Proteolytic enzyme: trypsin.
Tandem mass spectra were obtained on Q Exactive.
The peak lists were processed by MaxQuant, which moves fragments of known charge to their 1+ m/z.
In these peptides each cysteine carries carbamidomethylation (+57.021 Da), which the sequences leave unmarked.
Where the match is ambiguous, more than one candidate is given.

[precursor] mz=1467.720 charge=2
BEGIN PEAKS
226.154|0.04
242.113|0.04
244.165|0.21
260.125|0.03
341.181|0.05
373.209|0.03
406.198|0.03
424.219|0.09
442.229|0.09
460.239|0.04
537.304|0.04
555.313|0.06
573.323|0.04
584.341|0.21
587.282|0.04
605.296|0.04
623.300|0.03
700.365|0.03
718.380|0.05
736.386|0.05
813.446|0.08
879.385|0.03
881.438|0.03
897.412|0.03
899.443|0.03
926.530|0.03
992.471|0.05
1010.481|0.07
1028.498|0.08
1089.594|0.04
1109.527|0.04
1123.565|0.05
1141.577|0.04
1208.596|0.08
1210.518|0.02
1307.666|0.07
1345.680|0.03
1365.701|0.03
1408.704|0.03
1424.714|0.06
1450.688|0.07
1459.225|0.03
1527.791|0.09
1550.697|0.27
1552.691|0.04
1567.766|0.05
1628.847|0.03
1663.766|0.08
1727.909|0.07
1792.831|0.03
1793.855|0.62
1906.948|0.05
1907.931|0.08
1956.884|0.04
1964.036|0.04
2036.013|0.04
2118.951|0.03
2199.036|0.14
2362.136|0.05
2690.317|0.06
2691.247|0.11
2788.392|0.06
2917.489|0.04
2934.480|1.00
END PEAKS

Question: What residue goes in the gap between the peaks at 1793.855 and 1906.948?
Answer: A gap of 113.093 fits leucine or isoleucine (L/I), residue mass 113.084.

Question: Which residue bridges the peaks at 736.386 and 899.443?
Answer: The distance between the peaks is 163.057, which fits the residue mass of tyrosine (Y), 163.063.

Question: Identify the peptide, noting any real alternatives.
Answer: STAISLYYELPESDFEYITQPKDPK
Assignment confidence: near certain, 99%
Competing matches: none close

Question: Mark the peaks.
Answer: 244.165 [y2 +PK], 584.341 [y5 +PKD], 813.446 [y7 +TQ], 926.530 [y8 +I], 1089.594 [y9 +Y], 1365.701 [y11 +FE], 1567.766 [y13 +SD], 1793.855 [y15 +PE], 1906.948 [y16 +L], 2199.036 [y18 +YE], 2362.136 [y19 +Y], 260.125 [b3 +STA], 373.209 [b4 +I], 460.239 [b5 +S], 573.323 [b6 +L], 736.386 [b7 +Y], 899.443 [b8 +Y], 1028.498 [b9 +E], 1141.577 [b10 +L], 2691.247 [b23], 226.154 [y2-H2O], 341.181 [y3-H2O], 242.113 [b3-H2O], 442.229 [b5-H2O], 555.313 [b6-H2O], 718.380 [b7-H2O], 881.438 [b8-H2O], 1010.481 [b9-H2O], 1123.565 [b10-H2O], 406.198 [int YEL]